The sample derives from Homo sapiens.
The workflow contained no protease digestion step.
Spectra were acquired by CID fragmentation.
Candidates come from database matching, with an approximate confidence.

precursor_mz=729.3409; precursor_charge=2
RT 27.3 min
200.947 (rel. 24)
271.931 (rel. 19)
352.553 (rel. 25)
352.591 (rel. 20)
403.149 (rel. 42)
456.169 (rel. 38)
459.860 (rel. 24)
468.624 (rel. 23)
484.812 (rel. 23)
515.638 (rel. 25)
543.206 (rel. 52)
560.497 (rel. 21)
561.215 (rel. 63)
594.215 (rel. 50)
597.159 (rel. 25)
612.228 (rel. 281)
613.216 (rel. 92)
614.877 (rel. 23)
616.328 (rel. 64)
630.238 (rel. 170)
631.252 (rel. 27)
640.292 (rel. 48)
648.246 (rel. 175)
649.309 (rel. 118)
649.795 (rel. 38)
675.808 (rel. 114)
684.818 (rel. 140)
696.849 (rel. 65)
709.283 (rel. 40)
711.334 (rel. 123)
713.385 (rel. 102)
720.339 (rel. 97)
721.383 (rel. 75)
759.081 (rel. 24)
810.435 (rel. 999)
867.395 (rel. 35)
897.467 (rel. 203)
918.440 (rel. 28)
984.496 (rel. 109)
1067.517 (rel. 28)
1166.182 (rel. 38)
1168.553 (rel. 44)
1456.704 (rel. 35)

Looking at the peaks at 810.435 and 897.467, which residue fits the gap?
Gap 87.032: serine (S), residue mass 87.032.

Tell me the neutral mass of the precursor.
It is 1456.667 Da, since (m/z − 1.00728) × 2 gives that value.

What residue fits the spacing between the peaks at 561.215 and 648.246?
A gap of 87.031 fits serine (S), residue mass 87.032.

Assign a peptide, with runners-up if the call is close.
{"TGEDASSPPPKTEAA": "99%"}

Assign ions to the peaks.
403.149 b4, 456.169 b5-H2O, 543.206 b6-H2O, 561.215 b6, 616.328 y6, 630.238 b7-H2O, 640.292 b13-H2O^2+, 648.246 b7, 649.309 b13^2+, 675.808 b14-H2O^2+, 684.818 b14^2+, 713.385 y7, 720.339 parent-H2O^2+, 810.435 y8, 897.467 y9, 984.496 y10, 1067.517 b11, 1168.553 b12

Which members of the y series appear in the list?
y6, y7, y8, y9 and y10.

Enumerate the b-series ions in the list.
b4, b6, b7, b11, b12, b13 and b14.

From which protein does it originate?
Synaptic vesicle membrane protein VAT-1 homolog (VAT1, Q99536), residues 12 to 26.

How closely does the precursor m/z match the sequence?
The computed m/z is 729.3414; the error is therefore -0.6 ppm.